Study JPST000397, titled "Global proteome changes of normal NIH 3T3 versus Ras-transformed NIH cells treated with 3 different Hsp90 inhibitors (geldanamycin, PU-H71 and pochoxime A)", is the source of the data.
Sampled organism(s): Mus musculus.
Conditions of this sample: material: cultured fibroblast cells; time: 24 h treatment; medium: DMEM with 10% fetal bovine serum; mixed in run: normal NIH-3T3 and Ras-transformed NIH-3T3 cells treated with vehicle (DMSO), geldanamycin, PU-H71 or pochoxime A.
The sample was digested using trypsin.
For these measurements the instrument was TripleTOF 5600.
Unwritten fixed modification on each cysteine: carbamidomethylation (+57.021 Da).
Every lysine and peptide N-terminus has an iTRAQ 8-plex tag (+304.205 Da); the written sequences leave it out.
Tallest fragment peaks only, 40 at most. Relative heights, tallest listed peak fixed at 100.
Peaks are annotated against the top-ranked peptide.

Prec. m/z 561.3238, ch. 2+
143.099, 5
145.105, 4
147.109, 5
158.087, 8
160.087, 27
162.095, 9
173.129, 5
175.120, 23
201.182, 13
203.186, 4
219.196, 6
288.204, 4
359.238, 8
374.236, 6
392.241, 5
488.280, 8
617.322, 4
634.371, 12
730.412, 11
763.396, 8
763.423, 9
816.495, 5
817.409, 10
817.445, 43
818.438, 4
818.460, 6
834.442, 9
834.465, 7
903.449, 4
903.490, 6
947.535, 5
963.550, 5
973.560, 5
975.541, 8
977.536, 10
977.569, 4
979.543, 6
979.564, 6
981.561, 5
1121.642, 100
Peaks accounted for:
175.12	y_1
288.20	y_2
359.24	y_3
392.24	b_1
488.28	y_4
617.32	y_5
634.37	b_3
730.41	y_6
763.42	b_4
834.44	b_5
947.54	b_6
1121.64	precursor
What it could be:
1. SLEEALR (50%)
2. SLEEAIR (50%)
The I/L forms fit the peaks equally well.